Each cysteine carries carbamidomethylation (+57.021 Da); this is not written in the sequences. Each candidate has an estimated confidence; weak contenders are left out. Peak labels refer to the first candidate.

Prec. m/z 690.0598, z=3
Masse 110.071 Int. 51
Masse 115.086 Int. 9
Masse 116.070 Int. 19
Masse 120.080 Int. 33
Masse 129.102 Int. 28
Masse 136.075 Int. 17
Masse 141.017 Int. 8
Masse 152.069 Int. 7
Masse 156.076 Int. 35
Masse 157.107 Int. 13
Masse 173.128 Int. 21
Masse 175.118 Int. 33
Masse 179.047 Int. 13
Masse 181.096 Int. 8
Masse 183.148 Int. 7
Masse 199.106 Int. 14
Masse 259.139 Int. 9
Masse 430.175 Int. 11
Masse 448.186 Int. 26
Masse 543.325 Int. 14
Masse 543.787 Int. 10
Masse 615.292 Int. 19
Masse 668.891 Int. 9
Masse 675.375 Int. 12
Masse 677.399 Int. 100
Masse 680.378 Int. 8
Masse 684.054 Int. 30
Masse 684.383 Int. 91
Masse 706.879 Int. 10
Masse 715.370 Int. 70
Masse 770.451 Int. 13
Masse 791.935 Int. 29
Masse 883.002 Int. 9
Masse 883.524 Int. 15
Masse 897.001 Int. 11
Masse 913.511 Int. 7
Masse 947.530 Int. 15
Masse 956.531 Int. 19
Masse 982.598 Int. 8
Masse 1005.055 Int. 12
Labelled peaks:
677.399 y12^2+
684.383 precursor-NH3^3+
715.370 b7
175.118 y1
684.054 precursor-H2O^3+
791.935 b15^2+
956.531 y18^2+
947.530 b18^2+
883.524 y8
543.325 y5
157.107 y1-H2O
770.451 y7
897.001 b17^2+
543.787 b10^2+
706.879 b13^2+
259.139 y2-NH3
668.891 y12-NH3^2+
982.598 y9
Best match: RSGSVIDQSRVLNLGPITR, very strong
Modified residues: none
Molecular formula: C87H154N30O28
Mass error: +1.3 ppm
Matched intensity: 57%
Source protein: Uromodulin (UMOD, P07911)
Residues: 588-606
Protein's organism: Homo sapiens

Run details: Organism(s): Homo sapiens. The sample: material: urine; clinical group: healthy; extract: endogenous peptide fraction (ultrafiltrate); fraction: fraction 7-9; method: LC-MS/MS, Q Exactive. Fragmentation: HCD.